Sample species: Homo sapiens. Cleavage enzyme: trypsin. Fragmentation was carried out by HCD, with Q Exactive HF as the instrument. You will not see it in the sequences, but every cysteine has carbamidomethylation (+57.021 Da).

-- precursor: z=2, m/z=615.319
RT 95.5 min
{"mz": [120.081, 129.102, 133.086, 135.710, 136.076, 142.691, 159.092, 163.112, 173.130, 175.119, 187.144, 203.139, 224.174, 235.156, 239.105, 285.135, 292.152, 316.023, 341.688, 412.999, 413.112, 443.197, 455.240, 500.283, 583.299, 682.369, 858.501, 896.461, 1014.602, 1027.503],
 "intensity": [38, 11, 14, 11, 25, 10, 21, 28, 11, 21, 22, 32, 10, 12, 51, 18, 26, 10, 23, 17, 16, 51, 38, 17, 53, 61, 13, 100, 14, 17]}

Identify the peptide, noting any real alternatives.
1. HFAVQVVDMLA	high

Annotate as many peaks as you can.
120.08: imm F, 203.14: y(2), 285.14: b(2), 292.15: b(5)^2, 341.69: b(6)^2, 455.24: b(4), 583.30: b(5), 682.37: b(6), 896.46: b(8), 1027.50: b(9)

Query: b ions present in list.
b2, b4, b5, b6, b8 and b9.

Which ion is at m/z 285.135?
m/z 285.135, ion b(2), the first 2 residues (HF), charge 1+.